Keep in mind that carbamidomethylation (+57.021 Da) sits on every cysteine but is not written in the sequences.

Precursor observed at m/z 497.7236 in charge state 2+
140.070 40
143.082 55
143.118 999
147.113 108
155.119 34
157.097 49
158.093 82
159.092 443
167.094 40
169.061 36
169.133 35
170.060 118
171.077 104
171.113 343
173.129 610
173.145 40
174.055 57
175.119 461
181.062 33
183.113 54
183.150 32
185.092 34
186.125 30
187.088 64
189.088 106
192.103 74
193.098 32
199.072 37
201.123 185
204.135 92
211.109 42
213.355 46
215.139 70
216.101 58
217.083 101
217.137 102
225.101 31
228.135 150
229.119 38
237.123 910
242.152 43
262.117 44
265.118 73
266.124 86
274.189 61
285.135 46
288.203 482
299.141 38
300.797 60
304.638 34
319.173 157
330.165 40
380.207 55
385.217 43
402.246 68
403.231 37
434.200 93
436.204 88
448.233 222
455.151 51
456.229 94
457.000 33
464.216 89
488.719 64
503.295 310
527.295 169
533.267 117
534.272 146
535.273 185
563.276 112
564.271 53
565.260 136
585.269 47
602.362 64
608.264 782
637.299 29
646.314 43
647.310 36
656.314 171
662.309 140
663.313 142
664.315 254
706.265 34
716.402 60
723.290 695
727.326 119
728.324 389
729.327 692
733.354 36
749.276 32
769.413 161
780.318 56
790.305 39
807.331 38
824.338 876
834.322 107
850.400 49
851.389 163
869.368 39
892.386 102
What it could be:
1. GLTDCCLR (confidence 0.90)
Precursor error: -4.6 ppm; Intensity explained: 35%; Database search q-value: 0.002; Measured neutral mass: 993.433 Da
Peak annotations: 143.118 -> a2; 824.338 -> y6; 608.264 -> y4; 723.290 -> y5; 288.203 -> y2; 175.119 -> y1; 171.113 -> b2; 448.233 -> y3; 158.093 -> y1-NH3; 488.719 -> precursor-H2O^2; 330.165 -> int. LTD; 304.638 -> y4^2; 706.265 -> y5-NH3

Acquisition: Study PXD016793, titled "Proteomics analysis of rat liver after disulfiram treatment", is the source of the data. Organism(s): Rattus norvegicus. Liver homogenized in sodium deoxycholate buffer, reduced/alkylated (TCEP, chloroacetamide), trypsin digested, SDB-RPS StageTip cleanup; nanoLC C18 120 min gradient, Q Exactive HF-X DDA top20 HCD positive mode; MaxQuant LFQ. Conditions of this sample: strain: Sprague-Dawley; material: liver; treatment: none (standard diet alone); dose: 0 mg/kg body weight; medium: standard diet; time: 12 weeks. The proteins had been digested by trypsin. Note that fragmentation was by HCD.